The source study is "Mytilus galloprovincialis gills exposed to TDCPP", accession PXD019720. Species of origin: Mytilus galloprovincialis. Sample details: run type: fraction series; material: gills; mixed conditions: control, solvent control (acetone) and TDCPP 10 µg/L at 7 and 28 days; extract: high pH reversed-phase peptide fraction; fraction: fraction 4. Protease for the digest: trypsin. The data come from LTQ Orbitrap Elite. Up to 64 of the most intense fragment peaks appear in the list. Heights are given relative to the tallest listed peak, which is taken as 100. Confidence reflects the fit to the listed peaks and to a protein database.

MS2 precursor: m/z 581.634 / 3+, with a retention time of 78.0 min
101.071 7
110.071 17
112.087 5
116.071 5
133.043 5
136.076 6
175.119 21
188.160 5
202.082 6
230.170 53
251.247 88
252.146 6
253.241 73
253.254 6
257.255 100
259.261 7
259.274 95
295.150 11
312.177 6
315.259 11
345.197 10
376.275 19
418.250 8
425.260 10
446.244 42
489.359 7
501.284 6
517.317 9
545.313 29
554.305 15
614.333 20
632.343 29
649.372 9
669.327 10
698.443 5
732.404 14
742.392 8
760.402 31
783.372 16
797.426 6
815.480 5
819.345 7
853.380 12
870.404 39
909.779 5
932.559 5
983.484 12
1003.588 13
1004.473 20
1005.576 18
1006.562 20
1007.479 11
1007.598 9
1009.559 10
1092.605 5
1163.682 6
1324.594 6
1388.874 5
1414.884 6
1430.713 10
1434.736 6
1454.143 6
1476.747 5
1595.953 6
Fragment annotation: 175.119 y1 +R, 312.177 y2 +H, 425.260 y3 +I, 554.305 y4 +E, 669.327 y5 +D, 783.372 y6 +N, 870.404 y7 +S, 983.484 y8 +L, 345.197 b1 +(tmt)-D, 446.244 b2 +T, 545.313 b3 +V, 632.343 b4 +S, 760.402 b5 +Q, 295.150 y2-NH3, 853.380 y7-NH3, 614.333 b4-H2O, 742.392 b5-H2O, 418.250 a2, 517.317 a3, 732.404 a5, 101.071 imm(Q), 110.071 imm(H), 112.087 imm(R-NH3), 230.170 cleaved tag
Possible sequences:
1) (tmt)-DTVSQLSNDEIHR	firm, 99%
Elemental formula: C69[13C]4H120N21[15N]O27 | Theoretical neutral mass: 1741.8798 Da | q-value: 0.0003 | Protein match: Uncharacterized protein (MGAL_10B086824, A0A8B6F9D5) | Location: 51-63 | Neutral mass: 1741.880 Da